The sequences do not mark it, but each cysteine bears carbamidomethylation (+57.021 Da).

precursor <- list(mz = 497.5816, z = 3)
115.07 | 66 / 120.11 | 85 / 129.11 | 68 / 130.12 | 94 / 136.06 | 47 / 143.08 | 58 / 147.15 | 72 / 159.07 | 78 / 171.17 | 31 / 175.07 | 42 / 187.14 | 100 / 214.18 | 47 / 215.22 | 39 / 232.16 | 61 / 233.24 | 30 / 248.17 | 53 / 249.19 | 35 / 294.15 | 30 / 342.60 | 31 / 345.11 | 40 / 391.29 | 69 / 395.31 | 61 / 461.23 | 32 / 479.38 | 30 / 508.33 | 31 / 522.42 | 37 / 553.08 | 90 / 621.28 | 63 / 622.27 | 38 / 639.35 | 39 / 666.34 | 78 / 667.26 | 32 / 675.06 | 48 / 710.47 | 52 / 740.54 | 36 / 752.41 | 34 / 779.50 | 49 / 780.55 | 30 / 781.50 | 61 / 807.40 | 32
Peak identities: 147.15 = y1, 248.17 = y2, 395.31 = y3, 508.33 = y4, 639.35 = y5, 740.54 = y6, 553.08 = y9^2+, 675.06 = y11^2+, 710.47 = y12^2+, 143.08 = b2, 129.11 = y1-18, 115.07 = a2, 120.11 = imm(F)
Putative IDs: {"AADEHNITMIFTK": 0.99}
PTMs: none
Molecular formula: C65H103N17O21S
Theoretical neutral mass: 1489.7235 Da
Precursor mass error: -0.4 ppm
Share of listed intensity explained: 37%
Cleavages seen: 9 of 12
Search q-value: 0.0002
Source protein: Bifunctional purine biosynthesis protein PurH (purH, P57143)
Position in protein: 507-519
Observed mass: 1489.723 Da
Order not fixed by the main ion series: D3-E4, H5-I7

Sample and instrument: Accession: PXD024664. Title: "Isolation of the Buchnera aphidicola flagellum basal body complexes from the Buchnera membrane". Source organism: Buchnera aphidicola str. APS (Acyrthosiphon pisum). Recorded for this sample: strain: APS (symbiont of Acyrthosiphon pisum); material: Buchnera cells isolated from pea aphids; host: Acyrthosiphon pisum line LSR1, 4th instar. Protease for the digest: trypsin. The instrument used was Orbitrap Fusion. Fragments were measured at unit resolution, so match them within 0.5 m/z.